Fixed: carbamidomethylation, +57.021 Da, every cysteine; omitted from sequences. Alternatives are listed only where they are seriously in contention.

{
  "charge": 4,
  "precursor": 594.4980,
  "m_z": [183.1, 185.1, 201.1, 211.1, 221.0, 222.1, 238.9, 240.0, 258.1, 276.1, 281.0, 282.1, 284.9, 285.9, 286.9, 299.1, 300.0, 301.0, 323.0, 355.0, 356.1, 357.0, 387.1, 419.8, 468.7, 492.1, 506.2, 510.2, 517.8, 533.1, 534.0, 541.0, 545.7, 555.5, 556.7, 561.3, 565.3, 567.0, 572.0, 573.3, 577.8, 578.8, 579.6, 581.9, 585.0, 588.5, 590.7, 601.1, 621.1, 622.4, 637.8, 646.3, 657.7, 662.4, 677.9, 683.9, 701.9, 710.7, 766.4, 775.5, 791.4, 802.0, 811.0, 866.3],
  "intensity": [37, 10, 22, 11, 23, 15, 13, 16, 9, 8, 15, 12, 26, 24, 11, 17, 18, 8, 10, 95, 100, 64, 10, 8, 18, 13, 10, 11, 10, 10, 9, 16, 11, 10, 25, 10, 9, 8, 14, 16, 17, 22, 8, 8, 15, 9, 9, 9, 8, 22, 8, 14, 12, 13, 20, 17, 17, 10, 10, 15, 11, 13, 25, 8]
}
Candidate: EVS(ph)DDEAEEKEDKEEEKEK
Estimated confidence: 99%
PTMs: phosphorylation on S3
Formula: C92H148N23O48P
Mass error: +1.9 ppm
Intensity explained: 14%
Source protein: Heat shock protein HSP 90-alpha (HSP90AA1, P07900)
Residues: 229-247
Taxon: Homo sapiens
Neutral mass: 2373.963 Da
Residues the ladder does not order: E1-E6, K10-K13, E16-K17, E18-K19
Assigned peaks: y2 = 276.1; y4 = 533.1; y5 = 662.4; y6 = 791.4; y10²⁺ = 646.3; y12²⁺ = 775.5; y13²⁺ = 811.0; y14-H2O²⁺ = 866.3; b2-H2O = 211.1; a2 = 201.1; b11-H3PO4²⁺ or y15³⁺ = 622.4

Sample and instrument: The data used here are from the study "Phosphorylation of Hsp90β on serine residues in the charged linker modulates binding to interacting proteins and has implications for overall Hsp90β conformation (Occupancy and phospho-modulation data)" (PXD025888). Sample organism: Homo sapiens. MS instrument: Orbitrap Fusion. Fragment m/z values are accurate only to about 0.5.